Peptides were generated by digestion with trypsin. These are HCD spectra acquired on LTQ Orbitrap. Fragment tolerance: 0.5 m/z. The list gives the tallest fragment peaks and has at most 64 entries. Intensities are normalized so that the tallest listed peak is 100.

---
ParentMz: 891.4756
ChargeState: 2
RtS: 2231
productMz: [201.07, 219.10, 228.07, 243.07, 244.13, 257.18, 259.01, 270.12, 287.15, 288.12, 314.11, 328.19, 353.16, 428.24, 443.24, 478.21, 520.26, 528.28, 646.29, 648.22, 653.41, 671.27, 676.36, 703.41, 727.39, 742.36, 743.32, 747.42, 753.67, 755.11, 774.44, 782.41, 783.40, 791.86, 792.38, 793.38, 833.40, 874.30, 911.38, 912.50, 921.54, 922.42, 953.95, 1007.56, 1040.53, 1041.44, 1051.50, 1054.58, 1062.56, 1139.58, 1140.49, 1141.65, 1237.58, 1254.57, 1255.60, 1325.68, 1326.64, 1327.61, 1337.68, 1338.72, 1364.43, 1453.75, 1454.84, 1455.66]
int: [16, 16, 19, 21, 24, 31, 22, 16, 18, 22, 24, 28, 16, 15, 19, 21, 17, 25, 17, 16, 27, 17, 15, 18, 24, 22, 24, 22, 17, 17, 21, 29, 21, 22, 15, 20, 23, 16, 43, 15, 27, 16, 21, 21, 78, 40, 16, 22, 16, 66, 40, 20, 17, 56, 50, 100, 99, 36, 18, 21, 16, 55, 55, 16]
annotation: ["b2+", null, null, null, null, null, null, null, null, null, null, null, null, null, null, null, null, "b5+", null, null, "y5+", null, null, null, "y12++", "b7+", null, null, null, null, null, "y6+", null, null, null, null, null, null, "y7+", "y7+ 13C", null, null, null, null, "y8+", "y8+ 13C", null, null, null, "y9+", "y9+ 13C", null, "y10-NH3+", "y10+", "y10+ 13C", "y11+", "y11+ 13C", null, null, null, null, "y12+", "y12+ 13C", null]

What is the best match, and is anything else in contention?
1. SLKKADVEEEFLAFR: very strong, 99%

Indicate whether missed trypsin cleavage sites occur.
2 left uncut: after K3 and K4.